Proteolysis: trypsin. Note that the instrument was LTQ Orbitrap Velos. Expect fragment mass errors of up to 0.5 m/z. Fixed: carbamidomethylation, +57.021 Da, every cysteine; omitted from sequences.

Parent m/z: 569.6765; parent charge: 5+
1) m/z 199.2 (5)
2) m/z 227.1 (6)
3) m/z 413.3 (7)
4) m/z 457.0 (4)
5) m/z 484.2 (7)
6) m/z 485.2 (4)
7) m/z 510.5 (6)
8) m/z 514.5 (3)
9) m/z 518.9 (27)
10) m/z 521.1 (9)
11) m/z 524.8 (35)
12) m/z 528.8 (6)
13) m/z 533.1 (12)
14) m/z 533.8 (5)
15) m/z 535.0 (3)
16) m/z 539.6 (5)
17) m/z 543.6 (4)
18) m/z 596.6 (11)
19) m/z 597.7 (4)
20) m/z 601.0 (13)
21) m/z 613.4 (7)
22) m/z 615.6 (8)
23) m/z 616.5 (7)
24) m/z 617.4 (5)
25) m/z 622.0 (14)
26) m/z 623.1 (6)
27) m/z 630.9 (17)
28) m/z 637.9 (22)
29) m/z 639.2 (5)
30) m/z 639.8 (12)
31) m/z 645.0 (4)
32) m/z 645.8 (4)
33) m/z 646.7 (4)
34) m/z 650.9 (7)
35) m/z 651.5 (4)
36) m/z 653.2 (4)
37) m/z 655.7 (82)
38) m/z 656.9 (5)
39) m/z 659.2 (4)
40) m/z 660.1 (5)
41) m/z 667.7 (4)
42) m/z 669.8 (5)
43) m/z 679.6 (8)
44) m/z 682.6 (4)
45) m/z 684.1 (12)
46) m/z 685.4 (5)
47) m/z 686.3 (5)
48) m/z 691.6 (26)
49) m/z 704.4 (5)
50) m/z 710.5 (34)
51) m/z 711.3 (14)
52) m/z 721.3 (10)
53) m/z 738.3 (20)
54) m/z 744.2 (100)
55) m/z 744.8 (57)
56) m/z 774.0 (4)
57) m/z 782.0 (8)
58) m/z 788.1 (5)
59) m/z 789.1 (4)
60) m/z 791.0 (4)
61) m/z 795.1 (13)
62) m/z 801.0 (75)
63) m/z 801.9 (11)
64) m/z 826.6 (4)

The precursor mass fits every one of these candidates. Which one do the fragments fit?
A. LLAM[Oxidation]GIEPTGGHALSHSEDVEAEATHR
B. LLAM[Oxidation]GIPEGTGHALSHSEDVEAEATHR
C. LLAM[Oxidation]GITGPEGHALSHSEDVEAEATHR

C.

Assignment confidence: confident
Marked peaks:
* 199.2 = a2+
* 227.1 = b2+
* 413.3 = y3+
* 684.1 = y6+
* 691.6 = y19+++
* 710.5 = y20+++
* 721.3 = b21+++
* 744.2 = y21+++
* 744.8 = b22+++
* 791.0 = y14++
* 801.0 = y23+++